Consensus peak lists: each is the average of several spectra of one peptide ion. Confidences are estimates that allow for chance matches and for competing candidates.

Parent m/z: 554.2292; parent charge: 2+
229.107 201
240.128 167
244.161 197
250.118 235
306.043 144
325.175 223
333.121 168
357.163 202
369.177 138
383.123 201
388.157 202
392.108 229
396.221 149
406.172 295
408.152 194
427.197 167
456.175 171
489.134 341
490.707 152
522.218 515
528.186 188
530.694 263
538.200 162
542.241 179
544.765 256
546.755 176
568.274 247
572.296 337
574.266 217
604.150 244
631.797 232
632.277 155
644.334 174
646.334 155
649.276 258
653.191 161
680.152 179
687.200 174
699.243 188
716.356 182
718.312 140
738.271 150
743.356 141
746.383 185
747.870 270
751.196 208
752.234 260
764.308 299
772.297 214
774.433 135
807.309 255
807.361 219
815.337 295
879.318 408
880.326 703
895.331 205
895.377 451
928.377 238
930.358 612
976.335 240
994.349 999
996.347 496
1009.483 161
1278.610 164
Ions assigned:
244.16 → y2
649.28 → y5
764.31 → y6
879.32 → y7
994.35 → y8
815.34 → y7-CH4SO
930.36 → y8-CH4SO
976.34 → y8-H2O
699.24 → b6-H2O
928.38 → b8-CH4SO
522.22 → p-CH4SO^2
Possible sequences:
- IDDDEEM(ox)KP 99%
Modifications: oxidation on M7; Theoretical neutral mass: 1106.4438 Da; Intensity explained: 27%; Residues whose order the peaks leave open: E5-M7, K8-P9

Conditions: Biological source: Zea mays. The data were collected using CID fragmentation.